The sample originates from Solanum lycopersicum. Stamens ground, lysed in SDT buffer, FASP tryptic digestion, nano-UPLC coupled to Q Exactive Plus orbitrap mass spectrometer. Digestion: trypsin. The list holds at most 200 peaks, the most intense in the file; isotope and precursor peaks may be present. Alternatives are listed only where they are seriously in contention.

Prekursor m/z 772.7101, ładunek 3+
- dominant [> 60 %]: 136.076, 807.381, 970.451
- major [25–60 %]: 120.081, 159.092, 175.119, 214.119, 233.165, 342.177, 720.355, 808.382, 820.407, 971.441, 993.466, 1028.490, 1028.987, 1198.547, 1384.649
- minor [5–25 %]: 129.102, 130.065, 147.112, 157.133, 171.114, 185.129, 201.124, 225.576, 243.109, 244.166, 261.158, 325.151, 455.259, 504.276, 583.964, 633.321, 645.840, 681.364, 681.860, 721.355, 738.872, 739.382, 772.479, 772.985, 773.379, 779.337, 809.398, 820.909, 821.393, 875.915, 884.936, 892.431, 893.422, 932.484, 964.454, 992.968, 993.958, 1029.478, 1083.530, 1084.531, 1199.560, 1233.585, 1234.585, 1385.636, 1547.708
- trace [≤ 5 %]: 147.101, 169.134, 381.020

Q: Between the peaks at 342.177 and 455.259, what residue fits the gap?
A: The residue mass of leucine or isoleucine (L/I) is 113.084, which matches the gap of 113.082.

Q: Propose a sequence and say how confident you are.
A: VNQIADKYWDLYSSESLER (high, 99%)

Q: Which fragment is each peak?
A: 136.076 immonium Y, 157.133 internal-IA-CO, 159.092 immonium W, 175.119 y1+, 185.129 internal-IA, 201.124 internal-SL, 214.119 b2+, 243.109 internal-NQ, 325.151 b3-NH3+, 342.177 b3+, 455.259 b4+, 504.276 y4+, 633.321 y5+, 720.355 y6+, 721.355 y6+ iso1, 807.381 y7+, 808.382 y7+ iso1, 932.484 b8+, 970.451 y8+, 1083.530 y9+, 1084.531 y9+ iso1, 1198.547 y10+, 1199.560 y10+ iso1, 1233.585 b10+, 1234.585 b10+ iso1, 1384.649 y11+, 1547.708 y12+

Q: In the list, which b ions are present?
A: b2, b3, b4, b8 and b10.